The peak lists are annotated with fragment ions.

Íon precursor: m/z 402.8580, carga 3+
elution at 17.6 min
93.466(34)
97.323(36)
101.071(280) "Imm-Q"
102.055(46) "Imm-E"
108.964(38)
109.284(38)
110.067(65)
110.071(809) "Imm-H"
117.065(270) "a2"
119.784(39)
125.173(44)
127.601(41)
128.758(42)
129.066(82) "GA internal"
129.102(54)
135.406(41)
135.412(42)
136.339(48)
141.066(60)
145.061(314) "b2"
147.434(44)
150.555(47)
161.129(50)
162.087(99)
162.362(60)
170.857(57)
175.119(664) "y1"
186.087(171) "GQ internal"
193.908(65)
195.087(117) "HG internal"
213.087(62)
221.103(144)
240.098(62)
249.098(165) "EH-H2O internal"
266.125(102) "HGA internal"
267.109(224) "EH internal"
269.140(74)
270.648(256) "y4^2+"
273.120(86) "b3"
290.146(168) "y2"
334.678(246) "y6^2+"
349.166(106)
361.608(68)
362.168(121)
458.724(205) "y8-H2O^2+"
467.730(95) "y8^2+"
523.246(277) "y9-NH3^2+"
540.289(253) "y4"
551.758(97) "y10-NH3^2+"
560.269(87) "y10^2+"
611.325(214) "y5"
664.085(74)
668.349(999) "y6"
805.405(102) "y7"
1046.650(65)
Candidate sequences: {"SGQEHGAHLDR": "secure, 99%"}
Modified residues: none
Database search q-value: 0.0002
Observed mass: 1205.552 Da
Stretches of unproven order: H8-L9

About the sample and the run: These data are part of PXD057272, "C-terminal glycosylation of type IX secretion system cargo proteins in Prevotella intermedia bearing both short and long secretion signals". Source species: Prevotella intermedia ATCC 25611 = DSM 20706. Sample details: strain: ATCC 25611; medium: brain-heart infusion and tryptic soy broth with hemin, vitamin K and cysteine; time: 24 h growth. The enzyme used for digestion was trypsin. The instrument in this experiment was Orbitrap Fusion Lumos.